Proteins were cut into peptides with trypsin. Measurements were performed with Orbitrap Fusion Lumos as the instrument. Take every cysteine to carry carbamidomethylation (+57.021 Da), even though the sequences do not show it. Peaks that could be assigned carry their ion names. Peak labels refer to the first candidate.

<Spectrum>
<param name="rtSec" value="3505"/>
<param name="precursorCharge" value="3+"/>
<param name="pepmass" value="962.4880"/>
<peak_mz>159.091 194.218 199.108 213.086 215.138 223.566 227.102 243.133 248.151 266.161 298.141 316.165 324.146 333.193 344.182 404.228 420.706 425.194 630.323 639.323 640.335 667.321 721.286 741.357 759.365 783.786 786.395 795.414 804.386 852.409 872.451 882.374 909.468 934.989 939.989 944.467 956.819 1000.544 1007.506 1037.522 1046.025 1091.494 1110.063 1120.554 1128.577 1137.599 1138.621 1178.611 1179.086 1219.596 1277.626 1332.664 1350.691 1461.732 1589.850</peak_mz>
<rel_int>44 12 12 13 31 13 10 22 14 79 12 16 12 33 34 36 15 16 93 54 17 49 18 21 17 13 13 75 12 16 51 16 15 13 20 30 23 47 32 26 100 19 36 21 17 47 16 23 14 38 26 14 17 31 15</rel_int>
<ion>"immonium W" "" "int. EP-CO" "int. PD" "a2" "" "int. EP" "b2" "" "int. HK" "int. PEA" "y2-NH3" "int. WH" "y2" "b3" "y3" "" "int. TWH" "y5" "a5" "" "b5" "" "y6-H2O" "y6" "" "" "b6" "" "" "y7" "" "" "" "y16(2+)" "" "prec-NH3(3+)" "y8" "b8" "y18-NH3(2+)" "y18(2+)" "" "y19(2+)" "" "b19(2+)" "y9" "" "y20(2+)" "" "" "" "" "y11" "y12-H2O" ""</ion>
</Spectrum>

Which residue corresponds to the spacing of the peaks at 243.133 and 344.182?
The gap comes to 101.049. The residue that fits is threonine (T), residue mass 101.048.

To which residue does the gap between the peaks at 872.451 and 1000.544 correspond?
The two peaks differ by 128.093; this matches lysine (K), residue mass 128.095.

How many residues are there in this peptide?
Residues: 24.

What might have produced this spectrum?
1. IETWHKPDLGTQENVHKLEPEAWK (very strong)

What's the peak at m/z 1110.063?
The annotation at m/z 1110.063 is y19(2+), which stands for the last 19 residues (KPDLGTQENVHKLEPEAWK), charge 2+.